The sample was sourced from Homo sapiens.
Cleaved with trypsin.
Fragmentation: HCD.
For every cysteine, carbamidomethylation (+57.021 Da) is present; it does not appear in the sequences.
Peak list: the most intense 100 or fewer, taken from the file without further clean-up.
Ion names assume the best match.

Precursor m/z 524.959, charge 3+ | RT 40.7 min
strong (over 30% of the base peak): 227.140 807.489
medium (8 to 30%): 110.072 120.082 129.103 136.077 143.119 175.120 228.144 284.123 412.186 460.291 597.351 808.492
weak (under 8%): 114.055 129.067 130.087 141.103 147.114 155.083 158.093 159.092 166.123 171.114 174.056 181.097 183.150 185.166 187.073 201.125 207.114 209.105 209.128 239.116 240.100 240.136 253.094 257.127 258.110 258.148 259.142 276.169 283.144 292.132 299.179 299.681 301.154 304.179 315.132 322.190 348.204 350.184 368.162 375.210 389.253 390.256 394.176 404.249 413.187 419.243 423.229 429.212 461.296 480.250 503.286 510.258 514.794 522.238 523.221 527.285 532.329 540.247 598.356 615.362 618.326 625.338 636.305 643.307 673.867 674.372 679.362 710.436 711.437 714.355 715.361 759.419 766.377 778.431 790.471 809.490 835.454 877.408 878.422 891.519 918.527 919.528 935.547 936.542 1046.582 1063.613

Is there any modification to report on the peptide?
Yes; acetylation on the N-terminus.

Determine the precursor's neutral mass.
1571.855 Da. Working: subtract the proton mass 1.00728 from the m/z, then multiply by 3.

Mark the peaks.
y1	175.120
y2	276.169
y3	389.253
y4	460.291
y5	597.351
y5++	299.179
y6	710.436
y7	807.489
y7++	404.249
y8	935.547
y9	1063.613
y11++	625.338
y12++	673.867
b1	114.055
b2	227.140
b5	510.258
b7	766.377
y1-NH3	158.093
y2-NH3	259.142
y8-NH3	918.527
y9-NH3	1046.582
b2-H2O	209.128
int(PG)	155.083
int(GE)	187.073
int(HA)	209.105
int(EQ-H2O)	240.100
int(QQ)	257.127
int(EQ)	258.110
int(PGE)	284.123
int(GEQ)	315.132
int(LHA)	322.190
int(PLH)	348.204
int(PGEQ)	412.186
int(PLHA)	419.243
int(PLHAL)	532.329
int(PGEQQ)	540.247
imm H	110.072
b2 isotope	228.144
y5++ isotope	299.681
y3 isotope	390.256
int(PGEQ) isotope	413.187
y4 isotope	461.296
y5 isotope	598.356
y12++ isotope	674.372
y6 isotope	711.437
y7 isotope	808.492
y7 2nd isotope	809.490
y8-NH3 isotope	919.528

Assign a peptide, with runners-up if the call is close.
[+42.0106]-ALPGEQQPLHALTR
Posterior probability: 0.99
Next best: none close

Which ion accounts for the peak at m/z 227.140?
Peak m/z 227.140 -> b2: the first 2 residues (AL), charge 1+.

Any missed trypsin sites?
None.

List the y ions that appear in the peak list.
y1, y2, y3, y4, y5, y6, y7, y8, y9, y11 and y12.